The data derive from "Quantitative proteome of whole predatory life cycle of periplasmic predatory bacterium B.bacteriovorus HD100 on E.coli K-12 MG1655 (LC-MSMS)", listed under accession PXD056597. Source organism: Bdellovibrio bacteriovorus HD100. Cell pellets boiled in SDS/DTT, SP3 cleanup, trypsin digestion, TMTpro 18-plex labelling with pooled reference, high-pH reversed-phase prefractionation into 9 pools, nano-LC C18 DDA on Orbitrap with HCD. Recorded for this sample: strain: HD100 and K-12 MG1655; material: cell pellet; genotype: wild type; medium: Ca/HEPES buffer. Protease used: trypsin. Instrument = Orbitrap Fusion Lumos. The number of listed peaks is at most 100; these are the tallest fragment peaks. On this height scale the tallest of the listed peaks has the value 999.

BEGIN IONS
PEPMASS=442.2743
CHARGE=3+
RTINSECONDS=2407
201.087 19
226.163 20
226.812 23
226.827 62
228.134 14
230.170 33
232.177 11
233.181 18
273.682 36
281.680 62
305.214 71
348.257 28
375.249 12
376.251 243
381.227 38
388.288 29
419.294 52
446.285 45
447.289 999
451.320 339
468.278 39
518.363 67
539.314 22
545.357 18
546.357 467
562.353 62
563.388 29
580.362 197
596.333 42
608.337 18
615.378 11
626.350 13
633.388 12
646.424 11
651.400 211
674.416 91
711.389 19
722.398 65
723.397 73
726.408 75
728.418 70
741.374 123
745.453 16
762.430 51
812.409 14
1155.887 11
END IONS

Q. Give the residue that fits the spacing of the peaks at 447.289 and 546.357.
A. The spacing of 99.068 matches valine (V), whose residue mass is 99.068.

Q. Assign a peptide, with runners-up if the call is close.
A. [+304.2071]-AAVQAEK[+304.2071], very high, 99%

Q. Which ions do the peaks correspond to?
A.
internal AE: 201.09
y1 2+: 226.16
internal VQ: 228.13
y2-H2O 2+: 281.68
intact tag: 305.21
a1: 348.26
b1: 376.25
y4-H2O 2+: 381.23
a2: 419.29
b2: 447.29
y1: 451.32
a3: 518.36
b3: 546.36
y2-H2O: 562.35
y2: 580.36
y3-H2O: 633.39
a4: 646.42
y3: 651.40
b4: 674.42
b5: 745.45
y4-NH3: 762.43

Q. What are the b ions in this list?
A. b1, b2, b3, b4 and b5.

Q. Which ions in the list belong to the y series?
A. y1, y2 and y3.